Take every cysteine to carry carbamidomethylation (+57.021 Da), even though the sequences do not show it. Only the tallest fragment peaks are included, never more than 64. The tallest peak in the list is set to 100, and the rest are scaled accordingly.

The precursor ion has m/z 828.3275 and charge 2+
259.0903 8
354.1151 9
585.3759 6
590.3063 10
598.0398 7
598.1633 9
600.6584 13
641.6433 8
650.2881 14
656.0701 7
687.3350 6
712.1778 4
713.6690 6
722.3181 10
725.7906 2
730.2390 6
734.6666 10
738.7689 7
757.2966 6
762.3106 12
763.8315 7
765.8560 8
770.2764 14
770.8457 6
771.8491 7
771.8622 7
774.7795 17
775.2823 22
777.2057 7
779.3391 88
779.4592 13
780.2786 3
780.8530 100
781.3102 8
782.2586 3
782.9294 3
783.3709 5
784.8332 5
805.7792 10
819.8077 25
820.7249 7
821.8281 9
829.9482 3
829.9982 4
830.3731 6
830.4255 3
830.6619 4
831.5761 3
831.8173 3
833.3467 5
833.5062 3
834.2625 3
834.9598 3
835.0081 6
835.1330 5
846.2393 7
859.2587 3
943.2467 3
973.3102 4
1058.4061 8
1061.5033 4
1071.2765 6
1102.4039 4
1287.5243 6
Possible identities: {"NGS(ph)EEDDDEKPGKR": "60%", "something unlisted": "40%"}
Peak identities:
ion	m/z
y5+	585.3759
b6+	712.1778
b9+	1071.2765
y11-H2O++	650.2881
y13-H3PO4++	722.3181
y13-H2O++	762.3106
b9-H3PO4+	973.3102
parent-H3PO4++	779.3391
parent-NH3++	819.8077

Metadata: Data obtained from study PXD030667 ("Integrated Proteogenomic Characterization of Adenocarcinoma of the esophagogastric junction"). Sample species: Homo sapiens. Cleaved with trypsin. For these measurements the instrument was autoflex.